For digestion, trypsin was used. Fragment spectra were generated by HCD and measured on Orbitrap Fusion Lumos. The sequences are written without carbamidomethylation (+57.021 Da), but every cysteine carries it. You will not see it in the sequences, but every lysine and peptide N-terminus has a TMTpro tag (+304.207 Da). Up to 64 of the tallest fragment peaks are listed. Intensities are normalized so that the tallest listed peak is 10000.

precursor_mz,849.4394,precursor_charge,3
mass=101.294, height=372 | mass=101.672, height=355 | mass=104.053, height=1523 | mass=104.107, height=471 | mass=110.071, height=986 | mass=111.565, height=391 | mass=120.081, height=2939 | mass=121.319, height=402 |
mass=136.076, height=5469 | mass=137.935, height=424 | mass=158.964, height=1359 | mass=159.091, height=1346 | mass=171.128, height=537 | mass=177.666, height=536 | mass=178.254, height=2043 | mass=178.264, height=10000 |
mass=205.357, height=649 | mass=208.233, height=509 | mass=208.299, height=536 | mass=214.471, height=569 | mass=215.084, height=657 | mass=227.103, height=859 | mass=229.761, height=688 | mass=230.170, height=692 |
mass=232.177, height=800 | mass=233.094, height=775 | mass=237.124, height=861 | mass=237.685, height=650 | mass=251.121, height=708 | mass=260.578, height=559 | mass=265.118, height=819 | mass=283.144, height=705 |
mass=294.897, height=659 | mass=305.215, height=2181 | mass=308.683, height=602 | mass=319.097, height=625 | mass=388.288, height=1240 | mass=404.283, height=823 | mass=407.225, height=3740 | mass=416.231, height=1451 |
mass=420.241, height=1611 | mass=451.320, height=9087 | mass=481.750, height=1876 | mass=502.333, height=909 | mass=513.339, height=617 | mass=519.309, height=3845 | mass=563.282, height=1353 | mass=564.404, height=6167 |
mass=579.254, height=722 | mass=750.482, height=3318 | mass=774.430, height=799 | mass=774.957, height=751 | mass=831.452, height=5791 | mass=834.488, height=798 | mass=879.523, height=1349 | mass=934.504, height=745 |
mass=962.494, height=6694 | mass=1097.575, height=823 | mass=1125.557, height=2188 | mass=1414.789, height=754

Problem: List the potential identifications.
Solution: DVPASGMYFMTYEWLK
Certainty: secure, 99%
Not ruled out: nothing close

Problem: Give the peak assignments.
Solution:
mz,ion
451.320,y1
564.404,y2
750.482,y3
879.523,y4
420.241,b1
519.309,b2
774.430,b5
831.452,b6
962.494,b7
1125.557,b8
934.504,a7
215.084,int. MT-18
233.094,int. MT
237.124,int. TY-28
265.118,int. TY
104.053,imm(M)
120.081,imm(F)
136.076,imm(Y)
159.091,imm(W)
305.215,tag ion

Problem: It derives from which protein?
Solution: Mitochondrial carnitine/acylcarnitine carrier protein (Slc25a20, Q9Z2Z6), residues 179 to 194.